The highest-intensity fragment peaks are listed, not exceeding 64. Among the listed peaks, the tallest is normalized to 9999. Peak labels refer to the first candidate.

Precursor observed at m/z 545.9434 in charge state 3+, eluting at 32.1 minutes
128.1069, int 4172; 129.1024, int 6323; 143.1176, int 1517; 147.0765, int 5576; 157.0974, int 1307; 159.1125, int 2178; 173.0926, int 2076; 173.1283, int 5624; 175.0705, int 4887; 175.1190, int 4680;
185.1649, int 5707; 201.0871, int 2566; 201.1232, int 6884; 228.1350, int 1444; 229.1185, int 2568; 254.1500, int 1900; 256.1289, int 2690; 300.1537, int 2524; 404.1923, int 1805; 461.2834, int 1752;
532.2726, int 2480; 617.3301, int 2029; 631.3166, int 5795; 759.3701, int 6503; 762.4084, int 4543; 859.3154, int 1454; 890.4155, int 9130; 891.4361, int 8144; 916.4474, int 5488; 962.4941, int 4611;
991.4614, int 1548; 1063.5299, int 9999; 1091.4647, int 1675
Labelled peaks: 461.2834 [y4], 762.4084 [y7 +DSV], 891.4361 [y8 +E], 962.4941 [y9 +A], 1063.5299 [y10 +T], 532.2726 [y10(2+)], 617.3301 [y12(2+) +AV], 175.0705 [b2 +SS], 129.1024 [y1-H2O], 256.1289 [b3-H2O], 147.0765 [a2], 300.1537 [internal-VEA]
Peptide candidates:
1. SSVEAVTAEDSVSARK, 0.90
Formula: C66H114N20O28 | Monoisotopic mass: 1634.8111 Da | Precursor mass error: -1.7 ppm | Cleavages seen: 7 of 15 | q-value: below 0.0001 | Order taken from the database: V3-E4, A5-V6, D10-V12, S13-K16
Likely interfering peptide: VTMQNLNDR/2 at m/z 545.77, with 175.1190 [y1], 201.1232 [b2], 631.3166 [y5], 759.3701 [y6], 890.4155 [y7], 991.4614 [y8]

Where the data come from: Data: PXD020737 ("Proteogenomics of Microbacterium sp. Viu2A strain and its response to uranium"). Derived from Microbacterium sp. Sample details: strain: Viu2A. The proteins were cleaved with trypsin. The instrument was Q Exactive HF.